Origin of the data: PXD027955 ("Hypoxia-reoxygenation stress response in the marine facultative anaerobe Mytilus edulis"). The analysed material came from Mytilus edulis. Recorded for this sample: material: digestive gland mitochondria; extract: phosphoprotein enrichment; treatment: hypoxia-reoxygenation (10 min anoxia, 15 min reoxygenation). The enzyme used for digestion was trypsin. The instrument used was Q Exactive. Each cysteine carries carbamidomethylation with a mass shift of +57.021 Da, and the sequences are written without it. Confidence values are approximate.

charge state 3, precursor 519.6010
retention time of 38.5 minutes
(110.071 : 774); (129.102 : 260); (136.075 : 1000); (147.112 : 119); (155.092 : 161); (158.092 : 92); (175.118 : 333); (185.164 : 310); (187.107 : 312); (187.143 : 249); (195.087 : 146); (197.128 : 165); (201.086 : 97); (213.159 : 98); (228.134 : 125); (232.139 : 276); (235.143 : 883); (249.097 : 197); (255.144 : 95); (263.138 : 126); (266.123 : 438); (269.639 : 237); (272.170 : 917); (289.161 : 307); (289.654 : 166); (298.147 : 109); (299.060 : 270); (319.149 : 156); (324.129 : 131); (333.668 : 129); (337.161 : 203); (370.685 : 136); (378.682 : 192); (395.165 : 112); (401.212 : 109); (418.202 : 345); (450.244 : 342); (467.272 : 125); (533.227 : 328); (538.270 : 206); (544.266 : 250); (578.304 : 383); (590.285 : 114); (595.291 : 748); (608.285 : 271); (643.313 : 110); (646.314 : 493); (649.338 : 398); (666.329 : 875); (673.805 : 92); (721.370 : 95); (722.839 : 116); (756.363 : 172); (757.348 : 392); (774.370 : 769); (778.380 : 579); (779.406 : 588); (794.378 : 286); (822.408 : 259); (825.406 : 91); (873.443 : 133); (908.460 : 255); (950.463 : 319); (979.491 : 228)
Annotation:
y2	272.170
y6	666.329
immonium H	110.071
y5	595.291
y7	779.406
b7	778.380
b2	266.123
b6	649.338
b5	578.304
b4	450.244
y1	175.118
y8	908.460
y4^2	269.639
y9	979.491
y4	538.270
b3	337.161
b2-NH3	249.097
b5^2	289.654
b3-H2O	319.149
int GH	195.087
int GHE	324.129
y6^2	333.668
int AGHE	395.165
b12^2	643.313
y5^2	298.147
y3	401.212
int AE	201.086
y2-NH3	255.144
y1-NH3	158.092
Peptide candidates:
1) HQALQAELAGHEPR (prob. 0.99)
PTMs: none; Chemical formula: C66H105N23O21; Calculated monoisotopic mass: 1555.7855 Da; Share of listed intensity explained: 49%; Bond coverage: 12 of 13; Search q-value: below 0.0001; Protein: SPTA (MEDL_68691, A0A8S3VPY6); Location: 866-879; Organism: Mytilus edulis; Stretches of unproven order: H1-Q2